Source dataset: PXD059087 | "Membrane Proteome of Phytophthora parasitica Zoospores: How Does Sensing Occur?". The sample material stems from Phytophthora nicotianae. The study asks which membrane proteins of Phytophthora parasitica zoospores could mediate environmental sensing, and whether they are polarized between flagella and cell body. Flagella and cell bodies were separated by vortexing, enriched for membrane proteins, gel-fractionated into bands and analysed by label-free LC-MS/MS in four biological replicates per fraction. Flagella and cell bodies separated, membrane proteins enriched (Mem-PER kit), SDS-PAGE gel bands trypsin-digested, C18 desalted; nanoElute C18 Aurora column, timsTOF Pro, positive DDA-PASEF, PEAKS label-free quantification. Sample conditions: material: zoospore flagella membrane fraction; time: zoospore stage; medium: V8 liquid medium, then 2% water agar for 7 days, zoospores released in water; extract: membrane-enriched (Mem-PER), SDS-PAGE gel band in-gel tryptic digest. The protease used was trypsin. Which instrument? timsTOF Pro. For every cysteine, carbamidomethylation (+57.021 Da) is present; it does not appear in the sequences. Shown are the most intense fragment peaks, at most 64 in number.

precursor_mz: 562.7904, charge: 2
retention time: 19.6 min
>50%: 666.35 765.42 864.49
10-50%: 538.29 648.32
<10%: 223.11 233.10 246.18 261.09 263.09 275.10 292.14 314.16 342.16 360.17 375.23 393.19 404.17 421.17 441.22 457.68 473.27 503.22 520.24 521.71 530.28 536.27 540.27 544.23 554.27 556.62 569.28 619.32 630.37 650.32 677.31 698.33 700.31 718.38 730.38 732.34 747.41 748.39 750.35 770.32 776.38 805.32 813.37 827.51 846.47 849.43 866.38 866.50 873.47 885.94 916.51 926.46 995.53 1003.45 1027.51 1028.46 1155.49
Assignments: y6 765.42 | y7 864.49 | y5 666.35 | y4 538.29 | VQYE internal 520.24 | b4-H2O 441.22 | y6-NH3 748.39 | y8 995.53 | b6-H2O 732.34 | b5-H2O 569.28 | y3 375.23 | b2 261.09 | b6 750.35 | a2 233.10 | p-NH3 2+ 554.27 | y7-H2O 846.47 | y6-H2O 747.41 | y2 246.18 | QYE internal 421.17
Peptide: EMVVQYEVK
Match probability: 99%
Precursor mass error: +7.0 ppm; Explained intensity: 74%; Neutral mass: 1123.566 Da; Order not shown by the fragments: V8-K9